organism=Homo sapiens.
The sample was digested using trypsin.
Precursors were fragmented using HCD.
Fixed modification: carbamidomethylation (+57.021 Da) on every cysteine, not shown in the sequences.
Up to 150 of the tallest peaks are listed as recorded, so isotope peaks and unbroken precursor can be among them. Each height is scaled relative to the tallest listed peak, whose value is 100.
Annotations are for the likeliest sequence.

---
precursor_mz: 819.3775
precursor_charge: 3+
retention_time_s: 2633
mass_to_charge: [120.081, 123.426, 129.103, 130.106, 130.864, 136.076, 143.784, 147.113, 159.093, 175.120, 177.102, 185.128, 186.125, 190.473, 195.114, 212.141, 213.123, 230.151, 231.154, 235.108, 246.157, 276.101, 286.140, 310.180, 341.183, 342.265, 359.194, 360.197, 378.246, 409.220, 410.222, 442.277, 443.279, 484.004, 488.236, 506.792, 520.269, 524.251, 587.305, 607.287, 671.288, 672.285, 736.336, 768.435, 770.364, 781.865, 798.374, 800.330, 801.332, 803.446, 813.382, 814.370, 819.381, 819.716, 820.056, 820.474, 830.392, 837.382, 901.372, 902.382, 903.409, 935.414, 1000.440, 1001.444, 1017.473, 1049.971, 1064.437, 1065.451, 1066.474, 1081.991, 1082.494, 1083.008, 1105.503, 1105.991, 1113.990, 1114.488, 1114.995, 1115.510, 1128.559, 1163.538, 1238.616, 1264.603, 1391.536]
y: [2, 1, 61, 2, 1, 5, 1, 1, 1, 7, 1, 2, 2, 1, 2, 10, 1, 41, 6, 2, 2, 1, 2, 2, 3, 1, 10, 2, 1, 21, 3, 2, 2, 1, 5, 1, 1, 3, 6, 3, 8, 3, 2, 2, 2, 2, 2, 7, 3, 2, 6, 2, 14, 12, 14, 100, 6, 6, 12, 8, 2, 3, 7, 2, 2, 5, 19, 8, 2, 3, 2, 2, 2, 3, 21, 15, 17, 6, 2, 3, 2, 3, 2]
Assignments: immonium F (120.081), immonium Y (136.076), immonium W (159.093), y(1) (175.120), b(2)-H2O (212.141), b(2)-NH3 (213.123), b(2) (230.151), b(2) 13C (231.154), internal-YA (235.108), y(2) (246.157), b(3)-H2O (341.183), b(3) (359.194), b(3) 13C (360.197), y(3) (409.220), y(3) 13C (410.222), b(4) (488.236), y(4) (524.251), b(5) (587.305), y(5)-CH4SO (607.287), y(5) (671.288), y(6) (800.330), y(6) 13C (801.332), prec-H2O^3 (813.382), prec^3 (819.381), prec^3 13C (819.716), prec^3 13C2 (820.056), b(7) (830.392), y(7)-CH4SO (837.382), y(7) (901.372), y(7) 13C (902.382), y(14)-CH4SO^2 (903.409), y(14)^2 (935.414), y(8)-CH4SO (1000.440), y(8)-CH4SO 13C (1001.444), y(8) (1064.437), y(17)-CH4SO^2 (1081.991), y(17)-CH4SO^2 13C (1082.494), y(17)^2 (1113.990), y(17)^2 13C (1114.488), y(17)^2 13C2 (1114.995), b(9) (1163.538), b(10) (1264.603)
Assignment: TKEEVNEWFTKYTEM(+15.99)DYAR (0.99)
Chemical formula: C109H158N26O37S; Calculated mass: 2455.1002 Da; Matched intensity: 57%; Bond coverage: 15 of 18; Protein: mRNA turnover protein 4 homolog (MRTO4, Q9UKD2); Protein's organism: Homo sapiens; Measured neutral mass: 2455.111 Da